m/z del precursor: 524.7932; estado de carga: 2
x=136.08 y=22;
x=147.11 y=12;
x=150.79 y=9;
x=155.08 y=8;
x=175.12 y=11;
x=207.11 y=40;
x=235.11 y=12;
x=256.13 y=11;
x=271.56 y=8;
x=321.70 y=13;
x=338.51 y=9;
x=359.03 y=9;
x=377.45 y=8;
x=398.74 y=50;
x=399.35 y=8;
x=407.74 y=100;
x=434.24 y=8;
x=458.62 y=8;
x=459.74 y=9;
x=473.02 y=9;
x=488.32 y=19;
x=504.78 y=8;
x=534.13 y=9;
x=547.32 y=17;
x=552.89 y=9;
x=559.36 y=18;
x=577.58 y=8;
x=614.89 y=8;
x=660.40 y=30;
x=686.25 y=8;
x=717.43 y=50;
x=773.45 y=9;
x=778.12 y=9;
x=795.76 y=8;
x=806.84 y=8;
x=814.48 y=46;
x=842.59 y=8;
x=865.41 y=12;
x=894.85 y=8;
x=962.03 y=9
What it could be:
1) YAPGTATVLR	very high
Molecular formula: C47H77N13O14
Calculated monoisotopic mass: 1047.5713 Da
Error: +0.5 ppm
Intensity explained: 65%
Species: Chlamydomonas reinhardtii
Order not shown by the fragments: Y1-A2, T7-L9
Matched peaks: 136.08 = Y immonium; 155.08 = int PG; 175.12 = y1; 207.11 = a2; 235.11 = b2; 256.13 = int PGT; 321.70 = y6-H2O++; 398.74 = y8-H2O++; 407.74 = y8++; 488.32 = y4; 559.36 = y5; 660.40 = y6; 717.43 = y7; 814.48 = y8

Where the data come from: The sample was obtained from Chlamydomonas reinhardtii. Recorded for this sample: material: soluble secretome of mating gametes; extract: SDS-PAGE gel slice, tryptic digest. Enzyme: trypsin. The peptides were measured on Orbitrap Fusion.